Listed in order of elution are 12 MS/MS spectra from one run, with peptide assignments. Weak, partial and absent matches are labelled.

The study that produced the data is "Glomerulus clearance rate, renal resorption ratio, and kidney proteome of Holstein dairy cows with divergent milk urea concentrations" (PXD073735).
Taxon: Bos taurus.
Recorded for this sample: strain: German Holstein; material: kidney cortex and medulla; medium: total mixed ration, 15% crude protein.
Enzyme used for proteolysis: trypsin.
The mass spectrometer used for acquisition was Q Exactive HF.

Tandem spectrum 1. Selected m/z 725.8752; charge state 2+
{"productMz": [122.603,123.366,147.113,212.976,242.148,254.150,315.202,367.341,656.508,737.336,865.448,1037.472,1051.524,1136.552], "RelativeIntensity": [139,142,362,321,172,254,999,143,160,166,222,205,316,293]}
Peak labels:
147.113  y1
315.202  y3
865.448  y8
1051.524  y9
1037.472  b9
1136.552  b10
254.150  b3-H2O
242.148  internal LQ
Best hit: ASLQWGHQEVPAK, 90%
Calculated mass: 1449.7365 Da
Explained intensity: 72%
Peptide ends: one end was not made by the enzyme

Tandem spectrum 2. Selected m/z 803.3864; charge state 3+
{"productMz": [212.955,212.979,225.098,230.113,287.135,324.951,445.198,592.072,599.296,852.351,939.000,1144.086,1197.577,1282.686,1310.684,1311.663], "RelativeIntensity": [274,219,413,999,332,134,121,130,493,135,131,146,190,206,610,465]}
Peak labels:
230.113  y2
287.135  y3
445.198  y5
225.098  b2
1197.577  b11
599.296  b11 2+
1310.684  b12
Best hit: SHTSEGTRLDIIPNSGGPGSSAGPN, 90%
Calculated mass: 2407.1364 Da
Explained intensity: 63%
Source protein: Protein NDRG1 (NDRG1, Q3SYX0)
Peptide ends: one end was not made by the enzyme

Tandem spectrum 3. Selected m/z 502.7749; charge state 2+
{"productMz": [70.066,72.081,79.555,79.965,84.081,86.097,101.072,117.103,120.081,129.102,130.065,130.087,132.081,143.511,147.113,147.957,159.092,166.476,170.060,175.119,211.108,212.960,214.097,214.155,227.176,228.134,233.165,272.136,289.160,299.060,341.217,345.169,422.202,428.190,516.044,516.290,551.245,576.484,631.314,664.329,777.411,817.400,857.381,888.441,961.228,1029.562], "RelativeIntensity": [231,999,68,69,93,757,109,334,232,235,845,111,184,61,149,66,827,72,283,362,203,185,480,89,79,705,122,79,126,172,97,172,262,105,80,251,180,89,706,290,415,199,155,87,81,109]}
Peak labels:
147.113  y1
422.202  y3
551.245  y4
664.329  y5
777.411  y6
228.134  b2
341.217  b3
129.102  y1-H2O
130.087  y1-NH3
888.441  y7-NH3
211.108  b2-NH3
227.176  internal IL
72.081  immonium V
84.081  immonium K-NH3
86.097  immonium L/I
101.072  immonium Q
159.092  immonium W
Best hit: VQILEGW[Dioxidation]K, 90%
Calculated mass: 1003.5338 Da
Explained intensity: 48%
Source protein: NAD(P)H dehydrogenase [quinone] 1 (NQO1, A0AAA9TJ11)

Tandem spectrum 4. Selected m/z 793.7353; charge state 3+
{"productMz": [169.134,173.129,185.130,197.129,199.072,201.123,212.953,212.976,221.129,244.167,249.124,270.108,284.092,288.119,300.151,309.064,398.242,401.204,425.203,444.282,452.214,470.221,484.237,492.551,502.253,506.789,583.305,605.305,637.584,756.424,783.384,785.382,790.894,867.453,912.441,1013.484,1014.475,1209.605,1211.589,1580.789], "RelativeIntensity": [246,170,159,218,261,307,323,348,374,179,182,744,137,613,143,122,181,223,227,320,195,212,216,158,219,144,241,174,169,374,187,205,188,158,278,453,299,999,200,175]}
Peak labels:
425.203  y3
783.384  y7
912.441  y8
1013.484  y9
1209.605  y11
605.305  y11 2+
288.119  b3
401.204  b4
502.253  b5
199.072  b2-H2O
270.108  b3-H2O
484.237  b5-H2O
583.305  b6-H2O
169.134  internal PV-CO
173.129  internal TV-CO
185.130  internal AI
197.129  internal PV
201.123  internal TV
Best hit: DTAITVAQPTTAPVTESATVYN[Deamidated]K, 90%
Calculated mass: 2378.1853 Da
Explained intensity: 55%
Source protein: Low-density lipoprotein receptor-related protein 2 (LRP2, F1N6H1)

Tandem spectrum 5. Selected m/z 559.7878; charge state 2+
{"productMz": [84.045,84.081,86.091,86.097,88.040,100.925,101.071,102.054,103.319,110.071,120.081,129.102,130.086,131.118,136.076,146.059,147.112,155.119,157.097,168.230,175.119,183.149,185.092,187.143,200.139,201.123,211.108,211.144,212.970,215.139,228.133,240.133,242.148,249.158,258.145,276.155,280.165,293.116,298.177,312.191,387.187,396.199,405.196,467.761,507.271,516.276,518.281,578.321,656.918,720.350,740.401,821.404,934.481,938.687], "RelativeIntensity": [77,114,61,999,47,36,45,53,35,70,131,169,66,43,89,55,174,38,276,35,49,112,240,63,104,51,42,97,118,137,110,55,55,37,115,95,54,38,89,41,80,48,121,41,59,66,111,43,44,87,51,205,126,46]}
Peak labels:
147.112  y1
276.155  y2
405.196  y3
518.281  y4
720.350  y5
821.404  y6
934.481  y7
516.276  y8 2+
185.092  b2
298.177  b3
129.102  y1-H2O
130.086  y1-NH3
258.145  y2-H2O
387.187  y3-H2O
507.271  y8-H2O 2+
280.165  b3-H2O
157.097  a2
183.149  internal PL-CO
187.143  internal LT-CO
211.144  internal PL
215.139  internal LT
312.191  internal PLT
84.045  immonium E-H2O
84.081  immonium K-NH3
86.097  immonium L/I
102.054  immonium E
Best hit: SPLTW[Oxidation]IEEK, 90%
Calculated mass: 1117.5655 Da
Explained intensity: 70%
Source protein: Biliverdin reductase A (BLVRA, A0AAA9T1Q1)

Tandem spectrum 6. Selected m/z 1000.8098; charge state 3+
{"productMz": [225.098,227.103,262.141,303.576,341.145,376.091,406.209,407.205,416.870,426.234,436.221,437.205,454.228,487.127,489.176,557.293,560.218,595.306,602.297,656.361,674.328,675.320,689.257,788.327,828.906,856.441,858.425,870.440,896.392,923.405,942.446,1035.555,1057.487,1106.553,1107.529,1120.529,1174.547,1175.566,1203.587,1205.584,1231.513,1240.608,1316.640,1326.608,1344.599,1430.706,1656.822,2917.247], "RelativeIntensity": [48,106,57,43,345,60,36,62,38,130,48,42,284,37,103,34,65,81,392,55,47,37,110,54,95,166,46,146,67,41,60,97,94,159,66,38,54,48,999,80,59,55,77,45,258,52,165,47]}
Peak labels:
262.141  y2
896.392  y8
1106.553  y10
1203.587  y11
602.297  y11 2+
1430.706  y13
1656.822  y15
828.906  y15 2+
225.098  b2
376.091  b3
489.176  b4
560.218  b5
689.257  b6
788.327  b7
1231.513  b11
1344.599  b12
1326.608  b12-H2O
227.103  internal PE
341.145  internal PEN
454.228  internal IPEN
595.306  internal PPLTAD
Best hit: SHC[Trioxidation]IAEVEKDAIPENLPPLTADFAEDK, 90%
Calculated mass: 2999.4070 Da
Explained intensity: 68%
Source protein: Albumin (ALB, P02769)

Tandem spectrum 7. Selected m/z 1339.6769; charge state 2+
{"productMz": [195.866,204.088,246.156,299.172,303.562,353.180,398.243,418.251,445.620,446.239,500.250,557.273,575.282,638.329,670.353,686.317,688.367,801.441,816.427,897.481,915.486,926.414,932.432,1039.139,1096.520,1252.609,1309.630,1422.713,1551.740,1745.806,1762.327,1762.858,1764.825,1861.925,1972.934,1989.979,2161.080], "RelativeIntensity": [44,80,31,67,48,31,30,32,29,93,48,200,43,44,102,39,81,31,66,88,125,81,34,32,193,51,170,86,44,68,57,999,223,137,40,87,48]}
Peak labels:
246.156  y2
638.329  y5
926.414  y7
1096.520  y9
1252.609  y11
1309.630  y12
1422.713  y13
1762.858  y16
1861.925  y17
1989.979  y18
575.282  b6
688.367  b7
816.427  b8
915.486  b9
353.180  b4-H2O
500.250  b5-H2O
557.273  b6-H2O
670.353  b7-H2O
897.481  b9-H2O
299.172  internal GLQ
446.239  internal FGLQ
Best hit: ELGAFGLQVPNELGGVGLC[Propionamide]NTQYAR as its M+1 isotope, 99%
Calculated mass: 2676.3330 Da
Explained intensity: 76%
Source protein: Very long-chain specific acyl-CoA dehydrogenase, mitochondrial (ACADVL, P48818)

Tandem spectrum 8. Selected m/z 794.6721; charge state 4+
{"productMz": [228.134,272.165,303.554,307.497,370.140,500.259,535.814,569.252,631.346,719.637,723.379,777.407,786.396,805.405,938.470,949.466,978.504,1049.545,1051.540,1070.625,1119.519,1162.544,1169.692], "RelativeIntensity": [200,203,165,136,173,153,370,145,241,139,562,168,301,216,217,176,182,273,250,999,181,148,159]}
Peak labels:
1070.625  y10
535.814  y10 2+
1169.692  y11
949.466  b9
631.346  b6-H2O
Best hit: VTYLTAQGDPAEEVLGTIM[Oxidation]VPGSQNTLLLK as its M+1 isotope, 60%; other, 40%

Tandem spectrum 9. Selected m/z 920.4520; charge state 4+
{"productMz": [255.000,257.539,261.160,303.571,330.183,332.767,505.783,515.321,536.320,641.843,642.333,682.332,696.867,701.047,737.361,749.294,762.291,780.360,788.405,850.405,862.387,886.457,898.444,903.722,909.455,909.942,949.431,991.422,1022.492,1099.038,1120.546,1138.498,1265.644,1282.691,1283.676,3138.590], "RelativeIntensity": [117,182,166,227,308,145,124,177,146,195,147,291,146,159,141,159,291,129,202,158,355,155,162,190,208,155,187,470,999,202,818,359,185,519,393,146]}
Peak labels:
536.320  y4
788.405  y6
1282.691  y11
641.843  y11 2+
909.455  y16 2+
1022.492  y18 2+
1120.546  y20 2+
261.160  b2
862.387  b7
991.422  b8
1138.498  b9
1265.644  y11-NH3
Best hit: IFEEDEVEFISVPVPEFADSDPANIVHDFNKK as its M+2 isotope, 90%
Calculated mass: 3675.7621 Da
Explained intensity: 51%
Source protein: Integral membrane protein 2B (ITM2B, Q3T0P7)

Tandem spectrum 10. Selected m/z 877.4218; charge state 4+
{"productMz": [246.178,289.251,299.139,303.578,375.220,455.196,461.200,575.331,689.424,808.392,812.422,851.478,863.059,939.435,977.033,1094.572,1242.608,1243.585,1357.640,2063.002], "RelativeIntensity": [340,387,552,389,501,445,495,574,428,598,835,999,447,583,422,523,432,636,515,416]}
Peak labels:
375.220  y3
575.331  y5
851.478  y7
1094.572  y9
455.196  b3
299.139  a2
Best hit: YYQEFEDTEENKLTYTPIFNEYISLVEK as its M+1 isotope, 55%; other, 45%

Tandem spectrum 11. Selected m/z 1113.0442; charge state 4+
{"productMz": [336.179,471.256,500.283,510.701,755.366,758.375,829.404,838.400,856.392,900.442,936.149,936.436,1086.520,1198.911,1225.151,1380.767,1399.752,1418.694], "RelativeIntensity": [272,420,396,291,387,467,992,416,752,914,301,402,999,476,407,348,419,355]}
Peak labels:
500.283  y4
758.375  y6
829.404  y7
900.442  y8
1086.520  y9
856.392  b7
471.256  internal PPYL
Best hit: WLDTPGWPPYLPDLSPGDSLM[Oxidation]RPAEELAQLWAAEELDPR as its M+1 isotope, 35%; WLDTPGWPPYLPDLSP[Oxidation]GDSLMRPAEELAQLWAAEELDPR as its M+1 isotope, 15%; other, 50%
The doubt is over which residue is modified.

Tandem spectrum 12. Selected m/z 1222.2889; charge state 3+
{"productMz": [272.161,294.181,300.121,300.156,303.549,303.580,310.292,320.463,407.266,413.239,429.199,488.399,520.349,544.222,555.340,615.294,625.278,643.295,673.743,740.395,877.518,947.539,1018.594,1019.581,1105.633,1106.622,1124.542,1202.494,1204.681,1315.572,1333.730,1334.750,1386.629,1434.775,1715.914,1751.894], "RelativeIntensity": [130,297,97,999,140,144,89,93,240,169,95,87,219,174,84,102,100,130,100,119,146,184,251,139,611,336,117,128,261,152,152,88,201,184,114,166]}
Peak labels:
294.181  y2
407.266  y3
520.349  y4
947.539  y8
1018.594  y9
1105.633  y10
1204.681  y11
1333.730  y12
1434.775  y13
1751.894  y16
300.156  b3
413.239  b4
740.395  b7
1124.542  b11-H2O
272.161  a3
429.199  internal PTET
544.222  internal PTETD
643.295  internal PTETDV
Best hit: DAILPTETDVSLDEDLALSTETEVSAAQDILLFK as its M+2 isotope, 90%
Calculated mass: 3661.8350 Da
Explained intensity: 66%
Source protein: Microtubule associated protein 4 (MAP4, A0ABI0NJ87)